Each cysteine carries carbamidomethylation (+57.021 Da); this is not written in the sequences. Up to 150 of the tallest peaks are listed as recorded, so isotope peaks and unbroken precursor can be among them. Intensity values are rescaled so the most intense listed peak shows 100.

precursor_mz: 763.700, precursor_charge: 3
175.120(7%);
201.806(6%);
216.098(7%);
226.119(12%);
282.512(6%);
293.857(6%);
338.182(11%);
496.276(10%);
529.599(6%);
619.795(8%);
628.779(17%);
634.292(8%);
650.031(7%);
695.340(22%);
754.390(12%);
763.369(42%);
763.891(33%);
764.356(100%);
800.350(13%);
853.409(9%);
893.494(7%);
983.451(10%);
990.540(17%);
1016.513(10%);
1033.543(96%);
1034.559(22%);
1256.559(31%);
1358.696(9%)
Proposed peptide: GAEDGRVDGPSNTPQLDK[+43.0058]FSR (prob. 40%)
Observed mass: 2288.078 Da
Ion assignments: 1033.543 y8; 1256.559 b13; 695.340 y5; 628.779 b13 2+; 800.350 b8; 226.119 internal PQ; 1016.513 y18 2+; 175.120 y1; 216.098 internal NT

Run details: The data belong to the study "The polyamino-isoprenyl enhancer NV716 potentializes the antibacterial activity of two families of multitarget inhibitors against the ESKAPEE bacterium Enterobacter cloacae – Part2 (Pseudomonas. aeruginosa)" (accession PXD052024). Sample origin: Pseudomonas aeruginosa BWHPSA046. Sample conditions: strain: PAO1; material: total cell lysate; extract: streptavidin enrichment of desthiobiotin-clicked proteins. The proteins had been digested by trypsin. Measurements were performed with Q Exactive Plus as the instrument. Charge deconvolution was applied to those fragments whose charge was readable.